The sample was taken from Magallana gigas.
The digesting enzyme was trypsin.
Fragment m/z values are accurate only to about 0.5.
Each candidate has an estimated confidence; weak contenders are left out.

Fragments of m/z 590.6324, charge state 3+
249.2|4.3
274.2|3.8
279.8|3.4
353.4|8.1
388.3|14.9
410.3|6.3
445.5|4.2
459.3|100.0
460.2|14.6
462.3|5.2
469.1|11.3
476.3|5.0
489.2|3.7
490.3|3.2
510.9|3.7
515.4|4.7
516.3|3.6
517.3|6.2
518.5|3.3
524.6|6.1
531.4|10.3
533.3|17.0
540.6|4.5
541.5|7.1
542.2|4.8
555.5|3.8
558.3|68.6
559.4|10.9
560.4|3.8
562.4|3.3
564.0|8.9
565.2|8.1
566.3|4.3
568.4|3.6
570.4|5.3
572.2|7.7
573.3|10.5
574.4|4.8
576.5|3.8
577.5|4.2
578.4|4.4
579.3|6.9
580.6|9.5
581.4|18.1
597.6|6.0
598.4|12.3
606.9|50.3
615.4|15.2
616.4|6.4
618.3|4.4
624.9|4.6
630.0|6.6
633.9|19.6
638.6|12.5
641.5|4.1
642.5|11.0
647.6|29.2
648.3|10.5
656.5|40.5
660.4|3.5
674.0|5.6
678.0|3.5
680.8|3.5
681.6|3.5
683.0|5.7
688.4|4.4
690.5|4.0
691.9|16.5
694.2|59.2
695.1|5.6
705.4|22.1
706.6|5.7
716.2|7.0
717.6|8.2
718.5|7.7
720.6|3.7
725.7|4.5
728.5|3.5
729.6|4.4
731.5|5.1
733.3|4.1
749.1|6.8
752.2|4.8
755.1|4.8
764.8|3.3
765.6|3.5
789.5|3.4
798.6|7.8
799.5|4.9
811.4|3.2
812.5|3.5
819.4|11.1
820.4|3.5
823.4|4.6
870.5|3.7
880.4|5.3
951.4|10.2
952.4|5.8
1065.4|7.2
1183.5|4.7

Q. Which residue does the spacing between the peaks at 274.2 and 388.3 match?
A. The gap amounts to 114.1; the matching residue is asparagine (N) at residue mass 114.0.

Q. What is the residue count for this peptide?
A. 16 residues long.

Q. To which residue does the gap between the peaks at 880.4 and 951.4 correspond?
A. Spacing 71.0 -> alanine (A), residue mass 71.0.

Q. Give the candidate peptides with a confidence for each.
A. KTSTAEDFANFVANVR
Conf.: 99%
Also possible: none in contention

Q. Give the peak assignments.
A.
- y4, 459.3
- y5, 558.3
- b11++, 606.9
- b12++, 656.5
- y6, 705.4
- b10++, 533.3
- b13++, 691.9
- y3, 388.3
- y4 iso1, 460.2
- y7, 819.4
- y5 iso1, 559.4
- b9, 951.4
- y6++, 353.4
- b10, 1065.4
- b9 iso1, 952.4
- y6 iso1, 706.6
- b8, 880.4
- b6, 618.3
- b7, 733.3
- y2, 274.2
- b5, 489.2
- y7 iso1, 820.4